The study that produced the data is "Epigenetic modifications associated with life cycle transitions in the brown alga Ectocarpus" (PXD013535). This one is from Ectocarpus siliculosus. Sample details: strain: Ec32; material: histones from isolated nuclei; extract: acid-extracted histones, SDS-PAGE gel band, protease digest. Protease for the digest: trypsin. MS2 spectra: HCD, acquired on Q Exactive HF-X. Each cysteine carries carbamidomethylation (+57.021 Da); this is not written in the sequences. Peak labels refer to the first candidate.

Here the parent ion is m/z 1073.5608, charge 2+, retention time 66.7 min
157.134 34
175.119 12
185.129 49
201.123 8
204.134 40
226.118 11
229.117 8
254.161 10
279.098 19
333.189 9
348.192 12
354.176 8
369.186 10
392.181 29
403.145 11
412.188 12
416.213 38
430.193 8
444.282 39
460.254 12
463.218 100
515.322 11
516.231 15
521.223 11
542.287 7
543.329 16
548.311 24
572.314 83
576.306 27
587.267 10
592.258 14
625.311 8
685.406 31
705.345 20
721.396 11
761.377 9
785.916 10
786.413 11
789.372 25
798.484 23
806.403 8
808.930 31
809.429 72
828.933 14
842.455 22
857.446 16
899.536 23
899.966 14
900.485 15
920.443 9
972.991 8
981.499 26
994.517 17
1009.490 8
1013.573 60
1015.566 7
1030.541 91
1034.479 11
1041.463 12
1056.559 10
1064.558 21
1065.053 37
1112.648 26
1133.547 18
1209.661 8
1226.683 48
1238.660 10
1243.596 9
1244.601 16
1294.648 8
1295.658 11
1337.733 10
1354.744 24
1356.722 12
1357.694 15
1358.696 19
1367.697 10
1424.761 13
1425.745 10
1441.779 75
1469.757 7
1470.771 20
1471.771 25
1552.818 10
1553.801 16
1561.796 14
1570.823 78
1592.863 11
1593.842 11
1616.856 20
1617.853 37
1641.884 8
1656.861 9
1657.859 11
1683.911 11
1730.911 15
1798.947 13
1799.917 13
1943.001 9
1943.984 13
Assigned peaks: a2 (157.134), b2 (185.129), internal DI-CO (201.123), y2 (204.134), internal DI (229.117), internal RP (254.161), internal YD (279.098), b3 (348.192), internal RPD (369.186), internal LYD (392.181), y4 (416.213), b4 (463.218), internal YDIE (521.223), y10-NH3++ (548.311), y5 (572.314), b5 (576.306), y6 (685.406), b6 (705.345), y13++ (721.396), y14++ (785.916), y14++ M+1 (786.413), y7 (798.484), y15++ (842.455), b15-NH3++ (857.446), y8 (899.536), y16++ (899.966), b8 (920.443), y17-NH3++ (972.991), y17++ (981.499), y9 (1013.573), b9 (1034.479), parent-H2O++ (1064.558), parent-NH3++ (1065.053), y10 (1112.648), b10 (1133.547), y11-NH3 (1209.661), y11 (1226.683), y12-NH3 (1337.733), y12 (1354.744), y13-NH3 (1424.761), y13 (1441.779), y14-H2O (1552.818), y14-NH3 (1553.801), y14 (1570.823), y15 (1683.911), b15 (1730.911), y16 (1798.947), b17 (1943.001), y17-H2O (1943.984)
Top candidate: ALYDIESQNVNTLIRPDGK [0.99]
Mods: none
Chemical formula: C93H152N26O32
Theoretical neutral mass: 2145.1066 Da
Mass error: +0.2 ppm
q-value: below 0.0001
Neutral mass: 2145.107 Da
Order taken from the database: A1-L2, P16-D17, G18-K19